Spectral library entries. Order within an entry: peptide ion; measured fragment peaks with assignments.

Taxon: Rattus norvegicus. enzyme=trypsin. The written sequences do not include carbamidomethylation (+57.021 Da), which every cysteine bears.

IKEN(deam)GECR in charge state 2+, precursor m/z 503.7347
101.1077 15 immonium K
102.0554 16 immonium E
112.0872 18 immonium R-NH3
129.1023 999
134.0271 14
158.0927 27 y(1)-NH3
172.0715 14
175.1189 84 y(1)
187.0714 16 internal-GE
197.1651 14
213.1236 18
225.1598 17 b(2)-NH3
240.1337 36
242.1862 39 b(2)
283.1039 16
286.1395 38
301.1145 15
319.1074 40
336.1335 124
371.2292 22 b(3)
412.1456 15
438.6799 52 y(7)-NH3²⁺
447.1924 130 y(7)²⁺
522.1974 60
619.2144 42 y(5)-NH3
636.2402 221 y(5)
730.2423 14
747.2733 90 y(6)-H2O
748.2596 51 y(6)-NH3
765.2826 425 y(6)
893.3776 85 y(7)
Conf.: 85%